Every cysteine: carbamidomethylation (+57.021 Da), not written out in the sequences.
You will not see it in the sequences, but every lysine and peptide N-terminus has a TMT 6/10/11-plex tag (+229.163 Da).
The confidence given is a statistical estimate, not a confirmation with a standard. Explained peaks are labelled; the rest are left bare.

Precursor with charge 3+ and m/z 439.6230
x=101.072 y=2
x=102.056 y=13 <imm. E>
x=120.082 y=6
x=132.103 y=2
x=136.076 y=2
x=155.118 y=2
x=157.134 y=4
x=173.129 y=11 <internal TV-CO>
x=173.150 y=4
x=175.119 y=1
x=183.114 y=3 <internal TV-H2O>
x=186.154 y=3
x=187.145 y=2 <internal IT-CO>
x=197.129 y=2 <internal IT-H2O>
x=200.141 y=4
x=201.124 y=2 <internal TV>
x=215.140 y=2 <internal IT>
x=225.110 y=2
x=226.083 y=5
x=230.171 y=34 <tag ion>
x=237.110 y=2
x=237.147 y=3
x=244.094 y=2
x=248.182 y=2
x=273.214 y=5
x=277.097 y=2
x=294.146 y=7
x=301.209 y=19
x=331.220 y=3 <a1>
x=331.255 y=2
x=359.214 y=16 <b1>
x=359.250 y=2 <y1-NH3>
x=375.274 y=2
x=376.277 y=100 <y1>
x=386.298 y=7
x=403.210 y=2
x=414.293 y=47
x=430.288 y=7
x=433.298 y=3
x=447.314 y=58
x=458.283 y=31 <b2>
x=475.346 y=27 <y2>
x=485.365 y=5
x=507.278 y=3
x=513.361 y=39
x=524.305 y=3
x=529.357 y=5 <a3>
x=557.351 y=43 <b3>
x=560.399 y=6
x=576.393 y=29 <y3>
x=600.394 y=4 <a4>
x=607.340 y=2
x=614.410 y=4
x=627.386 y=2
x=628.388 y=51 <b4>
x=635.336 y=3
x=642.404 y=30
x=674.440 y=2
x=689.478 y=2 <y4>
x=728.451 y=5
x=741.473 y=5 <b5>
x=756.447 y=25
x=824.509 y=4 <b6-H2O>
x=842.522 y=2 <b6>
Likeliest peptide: EVVAITVK (prob. 99%)
Error: -0.7 ppm
Bond coverage: 7 of 7
From protein: DUF5666 domain-containing protein (H16_A0496, Q0KEC5)
Protein positions: 182-189
Organism: Cupriavidus necator
Observed mass: 1315.847 Da

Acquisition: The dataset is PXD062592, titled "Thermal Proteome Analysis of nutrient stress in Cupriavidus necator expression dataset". The sample material stems from Cupriavidus necator H16. The study examines how Cupriavidus necator H16 responds to nitrogen limitation, which induces PHA bioplastic production. Cells were grown 48 h in minimal gluconate medium with full or limited ammonium. They were compared by expression proteomics and by TMT-labelled thermal proteome profiling of intact cells across a heat gradient. Recorded for this sample: strain: H16; material: cells. Digestion protease: trypsin. The peptides were measured on Q Exactive. Multiply charged fragments may be listed at their singly charged m/z, since the data were charge-deconvoluted.